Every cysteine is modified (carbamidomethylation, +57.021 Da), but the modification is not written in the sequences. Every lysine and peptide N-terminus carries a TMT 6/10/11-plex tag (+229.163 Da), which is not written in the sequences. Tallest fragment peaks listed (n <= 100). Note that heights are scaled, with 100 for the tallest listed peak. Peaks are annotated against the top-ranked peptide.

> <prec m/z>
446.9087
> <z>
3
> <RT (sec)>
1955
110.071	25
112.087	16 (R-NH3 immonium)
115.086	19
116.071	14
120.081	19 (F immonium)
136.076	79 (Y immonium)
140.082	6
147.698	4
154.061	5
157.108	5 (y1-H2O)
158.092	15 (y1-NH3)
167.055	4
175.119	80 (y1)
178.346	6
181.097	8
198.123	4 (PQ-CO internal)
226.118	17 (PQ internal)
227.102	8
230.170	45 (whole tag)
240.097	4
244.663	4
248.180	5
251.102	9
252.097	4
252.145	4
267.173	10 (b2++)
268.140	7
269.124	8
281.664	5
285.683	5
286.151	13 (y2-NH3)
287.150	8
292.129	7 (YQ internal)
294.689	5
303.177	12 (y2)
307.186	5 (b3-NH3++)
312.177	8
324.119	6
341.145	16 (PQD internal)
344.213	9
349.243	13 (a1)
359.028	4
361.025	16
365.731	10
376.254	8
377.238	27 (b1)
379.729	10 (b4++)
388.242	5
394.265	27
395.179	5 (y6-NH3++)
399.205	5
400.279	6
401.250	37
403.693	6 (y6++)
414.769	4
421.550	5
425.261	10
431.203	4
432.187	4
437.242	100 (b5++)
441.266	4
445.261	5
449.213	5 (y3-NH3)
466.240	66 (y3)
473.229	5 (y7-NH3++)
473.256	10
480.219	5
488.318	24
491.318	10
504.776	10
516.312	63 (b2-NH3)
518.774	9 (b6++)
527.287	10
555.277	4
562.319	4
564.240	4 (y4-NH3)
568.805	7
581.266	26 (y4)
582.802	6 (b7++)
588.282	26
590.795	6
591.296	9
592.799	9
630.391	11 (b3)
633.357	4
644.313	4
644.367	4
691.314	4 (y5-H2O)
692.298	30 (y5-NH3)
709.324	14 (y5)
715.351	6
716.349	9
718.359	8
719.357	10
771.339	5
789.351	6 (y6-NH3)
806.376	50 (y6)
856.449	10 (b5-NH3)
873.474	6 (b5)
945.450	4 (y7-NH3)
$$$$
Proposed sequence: FRPQDYQR, 0.99
Modified residues: only the fixed ones | Molecular formula: C57[13C]4H92N17[15N]O16 | Monoisotopic mass: 1337.7043 Da | Precursor error: -0.0 ppm | Share of listed intensity explained: 61% | Cleavages seen: 7 of 7 | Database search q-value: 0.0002 | Protein: Thiamine-triphosphatase (THTPA, Q9BU02) | Measured neutral mass: 1337.704 Da

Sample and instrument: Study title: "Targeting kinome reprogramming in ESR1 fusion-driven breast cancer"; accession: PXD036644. The study's record names Homo sapiens and Mus musculus. Recorded for this sample: material: patient-derived xenograft tumor; clinical group: ER-positive breast cancer; fraction: 05. Peptides were produced with trypsin as the protease. The instrument was LTQ Orbitrap, and the fragmentation method was HCD.